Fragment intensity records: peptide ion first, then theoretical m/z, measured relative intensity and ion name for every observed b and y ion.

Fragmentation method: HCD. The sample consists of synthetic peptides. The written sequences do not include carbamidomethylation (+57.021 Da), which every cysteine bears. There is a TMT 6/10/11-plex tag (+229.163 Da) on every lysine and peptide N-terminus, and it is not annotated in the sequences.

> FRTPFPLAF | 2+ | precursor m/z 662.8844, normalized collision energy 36
    166.086/230 <y1>
    237.123/150 <y2>
    350.207/20 <y3>
    366.224/10 <b4++>
    377.239/40 <b1>
    439.758/300 <b5++>
    447.260/150 <y4>
    488.284/999 <b6++>
    533.340/70 <b2>
    544.826/679 <b7++>
    580.345/350 <b8++>
    634.387/30 <b3>
    691.381/30 <y6>
    731.440/30 <b4>
    792.429/10 <y7>
    878.509/330 <b5>
    948.530/40 <y8>
    975.561/40 <b6>
    1088.645/100 <b7>
    1159.682/20 <b8>

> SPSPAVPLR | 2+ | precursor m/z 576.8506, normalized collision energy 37
    175.119/679 <y1>
    288.203/40 <y2>
    317.202/739 <b1>
    326.711/50 <y6++>
    385.256/260 <y3>
    414.255/10 <b2>
    418.753/10 <y8++>
    484.324/50 <y4>
    501.287/200 <b3>
    555.361/30 <y5>
    652.414/190 <y6>
    669.377/679 <b5>
    739.446/110 <y7>
    768.445/639 <b6>
    836.499/999 <y8>
    865.498/40 <b7>
    978.582/150 <b8>

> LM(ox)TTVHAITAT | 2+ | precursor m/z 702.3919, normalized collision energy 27
    405.234/10 <y4>
    464.760/470 <b6++>
    476.271/10 <y5>
    500.278/999 <b7++>
    556.820/509 <b8++>
    607.344/340 <b9++>
    613.330/30 <y6>
    642.863/230 <b10++>
    692.385/30 <b4>
    791.453/170 <b5>
    928.512/90 <b6>
    999.549/50 <b7>
    1112.634/20 <b8>